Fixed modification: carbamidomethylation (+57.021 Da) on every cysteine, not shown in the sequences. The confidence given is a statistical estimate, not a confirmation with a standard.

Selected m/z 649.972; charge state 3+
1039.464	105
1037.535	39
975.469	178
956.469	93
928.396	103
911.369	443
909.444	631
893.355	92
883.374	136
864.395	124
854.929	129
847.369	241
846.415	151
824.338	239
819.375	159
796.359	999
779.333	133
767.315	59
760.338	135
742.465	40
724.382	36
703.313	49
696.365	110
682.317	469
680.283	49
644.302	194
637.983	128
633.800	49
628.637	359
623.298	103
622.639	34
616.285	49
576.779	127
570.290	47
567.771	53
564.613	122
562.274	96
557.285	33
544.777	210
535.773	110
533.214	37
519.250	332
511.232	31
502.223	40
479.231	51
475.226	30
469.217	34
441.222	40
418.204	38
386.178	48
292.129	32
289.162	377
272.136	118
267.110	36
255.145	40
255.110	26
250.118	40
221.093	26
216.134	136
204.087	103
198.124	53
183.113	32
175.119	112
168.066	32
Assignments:
175.119 → y1 +R
289.162 → y2 +N
418.204 → y3 +E
519.250 → y4 +T
682.317 → y5 +Y
796.359 → y6 +N
909.444 → y7 +I
1037.535 → y8 +K
272.136 → b2 +RD
386.178 → b3 +N
533.214 → b4 +M(ox)
267.110 → b4(2+)
680.283 → b5 +F
767.315 → b6 +S
824.338 → b7 +G
911.369 → b8 +S
1039.464 → b9 +K
576.779 → b10(2+) +I
633.800 → b11(2+) +N
502.223 → y4-17
779.333 → y6-17
255.110 → b2-17
469.217 → b4-64
616.285 → b5-64
703.313 → b6-64
760.338 → b7-64
847.369 → b8-64
893.355 → b8-18
975.469 → b9-64
511.232 → b9-18(2+)
567.771 → b10-18(2+)
883.374 → a8
628.637 → parent-64(3+)
644.302 → parent-17(3+)
198.124 → int(SK-18)
216.134 → int(SK)
292.129 → int(FSG)
Top hit: RDNM(ox)FSGSKINYTENR
Chance of being right: 99%
Chemical formula: C80H126N26O29S
Calculated monoisotopic mass: 1946.8905 Da
Intensity explained: 74%
Cleavages seen: 14 of 15
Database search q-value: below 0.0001
Residues the ladder does not order: R1-D2

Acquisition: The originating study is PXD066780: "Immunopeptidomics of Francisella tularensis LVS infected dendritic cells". The study identifies MHC class II peptides from Francisella tularensis presented by mouse bone marrow-derived dendritic cells infected with the LVS strain or its dsbA deletion mutant, with lipopolysaccharide-stimulated uninfected cells as controls. It also compares the proteomes of in vitro cultured LVS and LVS dsbA mutant bacteria by label-free quantitation. Protease digestion: not performed. The instrument in this experiment was Q Exactive.